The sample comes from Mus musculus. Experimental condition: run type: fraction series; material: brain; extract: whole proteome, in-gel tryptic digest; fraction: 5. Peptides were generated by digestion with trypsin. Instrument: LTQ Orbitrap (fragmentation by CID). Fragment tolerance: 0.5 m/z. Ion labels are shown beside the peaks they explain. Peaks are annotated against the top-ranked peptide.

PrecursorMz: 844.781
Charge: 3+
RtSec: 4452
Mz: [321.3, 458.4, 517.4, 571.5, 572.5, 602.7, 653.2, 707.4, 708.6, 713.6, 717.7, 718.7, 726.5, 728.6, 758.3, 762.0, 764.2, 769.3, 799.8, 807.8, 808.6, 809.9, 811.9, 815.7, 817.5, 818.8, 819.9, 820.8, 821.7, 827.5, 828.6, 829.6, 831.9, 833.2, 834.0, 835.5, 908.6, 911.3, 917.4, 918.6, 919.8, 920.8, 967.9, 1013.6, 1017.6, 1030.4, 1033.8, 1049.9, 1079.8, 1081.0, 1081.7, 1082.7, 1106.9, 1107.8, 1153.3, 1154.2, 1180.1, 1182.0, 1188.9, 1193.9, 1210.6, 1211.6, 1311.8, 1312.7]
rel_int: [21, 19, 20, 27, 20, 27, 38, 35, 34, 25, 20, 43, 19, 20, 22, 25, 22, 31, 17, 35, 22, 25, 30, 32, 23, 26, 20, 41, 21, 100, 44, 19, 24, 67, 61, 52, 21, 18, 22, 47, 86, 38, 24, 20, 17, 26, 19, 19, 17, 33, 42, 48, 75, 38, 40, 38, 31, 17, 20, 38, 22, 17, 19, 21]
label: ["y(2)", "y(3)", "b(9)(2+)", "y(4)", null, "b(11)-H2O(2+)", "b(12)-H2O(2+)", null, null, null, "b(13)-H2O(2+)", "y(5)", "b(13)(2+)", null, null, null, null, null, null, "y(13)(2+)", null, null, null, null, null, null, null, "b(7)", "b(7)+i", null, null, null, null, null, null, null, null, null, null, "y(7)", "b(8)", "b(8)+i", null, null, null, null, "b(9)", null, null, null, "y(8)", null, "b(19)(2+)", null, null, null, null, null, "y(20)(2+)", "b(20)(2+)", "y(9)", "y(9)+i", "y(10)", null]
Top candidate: RPLVLQLVNSTTEYAEFLHC[Propionamide]K - 75% or other - 25%
Precursor neutral mass: 2531.321 Da